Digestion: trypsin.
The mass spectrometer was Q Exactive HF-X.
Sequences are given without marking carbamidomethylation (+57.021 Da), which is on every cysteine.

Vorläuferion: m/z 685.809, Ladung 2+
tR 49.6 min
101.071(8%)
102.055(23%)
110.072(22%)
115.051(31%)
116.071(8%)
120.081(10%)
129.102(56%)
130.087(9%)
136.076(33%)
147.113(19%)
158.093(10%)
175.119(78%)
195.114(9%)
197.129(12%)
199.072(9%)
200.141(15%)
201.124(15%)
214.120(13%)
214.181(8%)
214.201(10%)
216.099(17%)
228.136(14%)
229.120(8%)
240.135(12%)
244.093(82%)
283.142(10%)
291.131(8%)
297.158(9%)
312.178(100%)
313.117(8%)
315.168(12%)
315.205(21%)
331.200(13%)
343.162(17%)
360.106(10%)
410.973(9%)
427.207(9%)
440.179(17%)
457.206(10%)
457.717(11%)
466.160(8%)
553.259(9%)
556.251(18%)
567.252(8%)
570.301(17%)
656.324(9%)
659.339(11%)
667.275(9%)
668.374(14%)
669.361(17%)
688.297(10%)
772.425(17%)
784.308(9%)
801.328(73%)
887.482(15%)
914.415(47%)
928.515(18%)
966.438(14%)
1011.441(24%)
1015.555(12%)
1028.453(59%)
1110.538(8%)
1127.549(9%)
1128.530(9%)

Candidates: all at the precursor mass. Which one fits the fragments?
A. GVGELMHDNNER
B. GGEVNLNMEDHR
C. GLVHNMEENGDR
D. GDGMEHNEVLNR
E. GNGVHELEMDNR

Pick B, GGEVNLNMEDHR. The number of matched b and y ions is 4 for A, 12 for B, 1 for C, 1 for D and 1 for E.

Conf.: high, 99%
Peak identities:
ion	m/z
y2	312.178
b3	244.093
y1	175.119
y6	801.328
y8	1028.453
y7	914.415
b2	115.051
y8-NH3	1011.441
imm. E	102.055
imm. H	110.072
y4	556.251
b5-NH3	440.179
a3	216.099
b4	343.162
int NL-CO	200.141
int EV-CO	201.124
int NL	228.136
int VN	214.120
a4	315.168
y7²⁺	457.717
y1-NH3	158.093
b5	457.206
b6-NH3	553.259
y6-NH3	784.308
y3	427.207
int EV	229.120